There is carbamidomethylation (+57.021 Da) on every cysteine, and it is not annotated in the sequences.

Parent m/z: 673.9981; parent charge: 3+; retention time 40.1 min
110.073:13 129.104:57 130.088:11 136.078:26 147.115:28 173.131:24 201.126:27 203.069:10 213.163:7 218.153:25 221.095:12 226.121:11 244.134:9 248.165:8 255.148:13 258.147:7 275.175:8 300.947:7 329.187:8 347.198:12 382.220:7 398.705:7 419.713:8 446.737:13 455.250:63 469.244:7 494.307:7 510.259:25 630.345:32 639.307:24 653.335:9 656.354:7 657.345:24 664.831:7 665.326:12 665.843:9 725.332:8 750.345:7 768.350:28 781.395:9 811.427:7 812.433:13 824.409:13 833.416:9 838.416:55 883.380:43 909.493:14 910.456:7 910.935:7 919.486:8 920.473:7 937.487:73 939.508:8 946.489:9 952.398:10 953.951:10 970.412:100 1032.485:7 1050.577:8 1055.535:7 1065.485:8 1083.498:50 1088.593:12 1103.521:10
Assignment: LSSLHDQGVLSDEEYEAK (confidence 99%)
Monoisotopic mass: 2018.9433 Da | Bonds covered: 14 of 17 | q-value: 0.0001 | Protein match: DUF4064 domain-containing protein (RAK27_02150, A0AAW9JSC1)
Marked peaks:
110.073 13 immonium H
129.104 57 y1-H2O
130.088 11 y1-NH3
136.078 26 immonium Y
147.115 28 y1
173.131 24 a2
201.126 27 b2
203.069 10 internal SD
213.163 7 internal VL
218.153 25 y2
221.095 12 unassigned
226.121 11 unassigned
244.134 9 unassigned
248.165 8 unassigned
255.148 13 unassigned
258.147 7 unassigned
275.175 8 unassigned
300.947 7 unassigned
329.187 8 y3-H2O
347.198 12 y3
382.220 7 unassigned
398.705 7 unassigned
419.713 8 b8^2
446.737 13 unassigned
455.250 63 unassigned
469.244 7 b9^2
494.307 7 unassigned
510.259 25 y4
630.345 32 unassigned
639.307 24 y5
653.335 9 b6
656.354 7 unassigned
657.345 24 unassigned
664.831 7 unassigned
665.326 12 unassigned
665.843 9 unassigned
725.332 8 unassigned
750.345 7 y6-H2O
768.350 28 y6
781.395 9 b7
811.427 7 unassigned
812.433 13 unassigned
824.409 13 unassigned
833.416 9 unassigned
838.416 55 b8
883.380 43 y7
909.493 14 a9
910.456 7 unassigned
910.935 7 unassigned
919.486 8 unassigned
920.473 7 unassigned
937.487 73 b9
939.508 8 unassigned
946.489 9 unassigned
952.398 10 y8-H2O
953.951 10 y17^2
970.412 100 y8
1032.485 7 unassigned
1050.577 8 b10
1055.535 7 unassigned
1065.485 8 y9-H2O
1083.498 50 y9
1088.593 12 unassigned
1103.521 10 unassigned

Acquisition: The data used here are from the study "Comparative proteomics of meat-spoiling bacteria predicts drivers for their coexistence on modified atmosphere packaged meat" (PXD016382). Sample conditions: material: bacterial cells; medium: meat simulation medium; time: exponential growth phase. The enzyme used for digestion was trypsin. Tandem mass spectra were obtained on Q Exactive HF-X by means of HCD fragmentation.